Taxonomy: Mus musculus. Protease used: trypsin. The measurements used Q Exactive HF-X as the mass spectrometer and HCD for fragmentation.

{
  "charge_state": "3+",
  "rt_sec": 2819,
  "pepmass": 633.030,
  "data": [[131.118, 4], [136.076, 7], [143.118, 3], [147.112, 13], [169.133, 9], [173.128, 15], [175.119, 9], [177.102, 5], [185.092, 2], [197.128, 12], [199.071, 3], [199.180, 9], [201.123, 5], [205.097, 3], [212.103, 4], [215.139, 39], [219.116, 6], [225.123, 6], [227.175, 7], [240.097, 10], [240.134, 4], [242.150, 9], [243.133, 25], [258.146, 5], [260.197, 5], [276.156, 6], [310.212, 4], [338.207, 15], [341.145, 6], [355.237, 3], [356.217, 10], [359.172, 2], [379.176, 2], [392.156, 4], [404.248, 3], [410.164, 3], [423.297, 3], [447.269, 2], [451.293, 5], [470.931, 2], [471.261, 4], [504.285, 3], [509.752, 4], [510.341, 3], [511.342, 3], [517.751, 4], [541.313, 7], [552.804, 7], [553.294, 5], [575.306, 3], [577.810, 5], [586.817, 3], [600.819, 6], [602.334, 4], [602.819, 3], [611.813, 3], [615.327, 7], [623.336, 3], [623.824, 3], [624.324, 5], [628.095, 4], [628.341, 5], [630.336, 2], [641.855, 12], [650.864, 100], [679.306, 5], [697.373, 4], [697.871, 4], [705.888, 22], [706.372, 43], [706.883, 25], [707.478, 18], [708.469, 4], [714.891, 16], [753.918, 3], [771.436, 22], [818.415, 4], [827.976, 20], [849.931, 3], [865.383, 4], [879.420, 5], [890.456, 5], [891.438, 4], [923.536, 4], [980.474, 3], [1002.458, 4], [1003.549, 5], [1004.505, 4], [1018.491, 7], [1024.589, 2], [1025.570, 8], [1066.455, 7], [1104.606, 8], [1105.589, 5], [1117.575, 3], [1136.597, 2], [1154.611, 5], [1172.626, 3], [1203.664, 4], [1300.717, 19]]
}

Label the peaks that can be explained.
147.11 -> y1+, 276.16 -> y2+, 404.25 -> y3+, 890.46 -> y7+, 1003.55 -> y8+, 1104.61 -> y9+, 552.80 -> y9++, 1203.66 -> y10+, 602.33 -> y10++, 1300.72 -> y11+, 650.86 -> y11++, 714.89 -> y12++, 771.44 -> y13++, 827.98 -> y14++, 243.13 -> b2+, 356.22 -> b3+, 258.15 -> y2-H2O+, 641.86 -> y11-H2O++, 705.89 -> y12-H2O++, 706.37 -> y12-NH3++, 225.12 -> b2-H2O+, 338.21 -> b3-H2O+, 451.29 -> b4-H2O+, 215.14 -> a2+, 169.13 -> int(PV-CO), 173.13 -> int(VT-CO), 197.13 -> int(PV), 199.18 -> int(LL-CO), 201.12 -> int(VT), 227.18 -> int(LL), 242.15 -> int(LQ)

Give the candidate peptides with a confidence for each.
ELLLQPVTISRNEKEK
Chance of being right: 0.99

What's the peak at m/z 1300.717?
m/z 1300.717 is labelled y11+, which refers to the last 11 residues (PVTISRNEKEK), charge 1+.

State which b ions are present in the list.
b2 and b3.